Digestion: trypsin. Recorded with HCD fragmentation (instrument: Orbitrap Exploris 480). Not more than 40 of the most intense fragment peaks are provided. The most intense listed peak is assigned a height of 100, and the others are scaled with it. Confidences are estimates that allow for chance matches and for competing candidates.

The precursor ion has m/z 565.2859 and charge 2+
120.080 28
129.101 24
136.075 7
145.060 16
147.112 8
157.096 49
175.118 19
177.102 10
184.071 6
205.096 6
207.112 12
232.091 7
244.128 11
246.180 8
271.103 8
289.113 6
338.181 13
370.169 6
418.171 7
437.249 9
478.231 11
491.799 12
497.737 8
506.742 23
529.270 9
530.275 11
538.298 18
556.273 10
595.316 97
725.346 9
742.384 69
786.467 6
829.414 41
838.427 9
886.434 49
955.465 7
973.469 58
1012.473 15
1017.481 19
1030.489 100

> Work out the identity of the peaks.
120.080 -> imm F; 129.101 -> a2; 136.075 -> imm Y; 145.060 -> internal GS; 157.096 -> b2; 175.118 -> y1; 177.102 -> internal FG-CO; 205.096 -> internal FG; 232.091 -> internal SGS; 244.128 -> b3; 289.113 -> internal GSGS; 338.181 -> y2; 370.169 -> b5-H2O; 437.249 -> y3; 478.231 -> y9-H2O++; 506.742 -> y10-H2O++; 538.298 -> y4; 556.273 -> parent-H2O++; 595.316 -> y5; 742.384 -> y6; 829.414 -> y7; 886.434 -> y8; 973.469 -> y9; 1012.473 -> y10-H2O; 1030.489 -> y10

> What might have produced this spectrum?
VGSGSFGTVYR
Certainty: 99%

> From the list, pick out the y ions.
y1, y2, y3, y4, y5, y6, y7, y8, y9 and y10.

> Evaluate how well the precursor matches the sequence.
The error is +0.8 ppm relative to the theoretical m/z of 565.2855.

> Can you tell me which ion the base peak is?
Ion: y10. m/z: 1030.489. Corresponds to the last 10 residues (GSGSFGTVYR), charge 1+.

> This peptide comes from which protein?
Raf homolog serine/threonine-protein kinase (lin-45, Q07292), residues 487 to 497.